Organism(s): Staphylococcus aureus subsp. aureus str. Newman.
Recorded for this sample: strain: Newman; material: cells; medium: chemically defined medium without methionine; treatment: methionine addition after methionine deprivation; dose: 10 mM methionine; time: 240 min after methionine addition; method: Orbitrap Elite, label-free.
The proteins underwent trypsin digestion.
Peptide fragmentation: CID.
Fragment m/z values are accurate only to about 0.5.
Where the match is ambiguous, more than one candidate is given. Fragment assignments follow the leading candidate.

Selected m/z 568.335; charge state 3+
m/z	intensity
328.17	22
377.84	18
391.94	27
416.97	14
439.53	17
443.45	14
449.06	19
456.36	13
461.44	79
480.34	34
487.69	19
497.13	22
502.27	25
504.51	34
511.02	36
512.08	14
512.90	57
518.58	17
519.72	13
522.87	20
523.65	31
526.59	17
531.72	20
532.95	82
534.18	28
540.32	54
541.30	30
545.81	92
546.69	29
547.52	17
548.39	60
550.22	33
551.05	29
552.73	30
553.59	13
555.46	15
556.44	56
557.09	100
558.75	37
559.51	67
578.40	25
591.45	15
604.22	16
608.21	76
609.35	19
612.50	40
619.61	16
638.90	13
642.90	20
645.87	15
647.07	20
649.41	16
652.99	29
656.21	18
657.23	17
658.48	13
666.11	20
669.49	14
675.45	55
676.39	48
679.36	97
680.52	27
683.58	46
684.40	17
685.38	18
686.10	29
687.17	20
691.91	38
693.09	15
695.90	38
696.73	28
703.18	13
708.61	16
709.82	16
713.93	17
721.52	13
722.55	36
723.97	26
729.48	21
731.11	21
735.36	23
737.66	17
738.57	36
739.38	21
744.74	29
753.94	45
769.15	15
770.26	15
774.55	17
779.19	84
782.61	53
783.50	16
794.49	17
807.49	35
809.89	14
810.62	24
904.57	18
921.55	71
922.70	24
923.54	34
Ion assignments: y4 at 480.34, y5 at 608.21, y6 at 679.36, y7 at 807.49, y8 at 921.55, y8 2+ at 461.44, y9 2+ at 511.02, y13 2+ at 723.97, b6 at 683.58, b7 at 782.61, b7 2+ at 391.94, b8 2+ at 449.06, b9 2+ at 512.90, b10 2+ at 548.39, b11 2+ at 612.50, b13 2+ at 722.55, b14 2+ at 779.19, y5 isotope at 609.35, y6 isotope at 680.52, b6 isotope at 684.40, b7 isotope at 783.50, y8 isotope at 922.70
Plausible peptides: {"KKLEAIVNQAQGYLK": "confident"}
Formula: C77H131N21O22
Species: Staphylococcus aureus
Residues whose order the peaks leave open: L3-I6, G12-Y13